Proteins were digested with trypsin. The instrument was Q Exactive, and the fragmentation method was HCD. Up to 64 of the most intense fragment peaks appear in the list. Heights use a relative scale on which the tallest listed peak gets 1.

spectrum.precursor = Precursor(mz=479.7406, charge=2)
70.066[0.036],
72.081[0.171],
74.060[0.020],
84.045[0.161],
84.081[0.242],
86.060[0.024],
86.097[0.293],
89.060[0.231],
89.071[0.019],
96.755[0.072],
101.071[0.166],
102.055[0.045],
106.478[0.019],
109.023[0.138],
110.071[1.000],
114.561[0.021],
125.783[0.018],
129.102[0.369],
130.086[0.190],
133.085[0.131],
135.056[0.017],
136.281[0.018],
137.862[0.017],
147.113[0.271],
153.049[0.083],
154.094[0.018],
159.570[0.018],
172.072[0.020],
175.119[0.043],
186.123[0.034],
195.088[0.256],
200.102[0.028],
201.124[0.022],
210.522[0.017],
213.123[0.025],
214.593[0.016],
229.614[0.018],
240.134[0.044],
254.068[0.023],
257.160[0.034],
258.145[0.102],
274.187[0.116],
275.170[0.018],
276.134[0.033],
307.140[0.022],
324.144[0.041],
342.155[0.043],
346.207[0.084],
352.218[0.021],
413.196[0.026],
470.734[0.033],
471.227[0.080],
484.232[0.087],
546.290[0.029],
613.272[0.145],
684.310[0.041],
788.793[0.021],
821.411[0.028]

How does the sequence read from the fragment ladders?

Precursor record: m/z 479.7406 | charge 2+ | neutral mass 957.467 Da.

In the y series, reading runs from the C-terminus and begins at water plus a proton (19.018):
y1 147.113: +128.095 = K
y2 275.170: +128.057 = Q
y3 346.207: +71.037 = A
y5 546.290: +200.083 = a gap that could be A + E
y? 821.411: +275.121 = a gap that could be F + Q, or K + M(+15.99)
Remaining mass between the last y ion and MH+: 137.06 = H

b ions read from the N-terminal end; the starting point is a proton (1.007):
b2 195.088: +194.081 = a gap that could be G + H
b3 342.155: +147.067 = F
b4 413.196: +71.041 = A
b5 484.232: +71.036 = A
b6 613.272: +129.040 = E
b7 684.310: +71.038 = A
Between the last b ion and the whole peptide (MH+ - H2O): 256.15 = a gap that could be K + Q

From b 195.088, y 821.411 and the neutral mass: 57.02 = G

We match the spectrum to HGFAAEAQK, calculated mass 957.467 Da.

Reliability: secure, 99%
Marked peaks:
147.113: y1
275.170: y2
346.207: y3
546.290: y5
821.411: y8
195.088: b2
342.155: b3
413.196: b4
484.232: b5
613.272: b6
307.140: b6++
684.310: b7
129.102: y1-H2O
130.086: y1-NH3
257.160: y2-H2O
258.145: y2-NH3
229.614: y4-NH3++
324.144: b3-H2O
470.734: precursor-H2O++
471.227: precursor-NH3++
200.102: int(AQ)
276.134: int(GFA)
84.045: immonium E-H2O
84.081: immonium K-NH3
101.071: immonium Q
102.055: immonium E
110.071: immonium H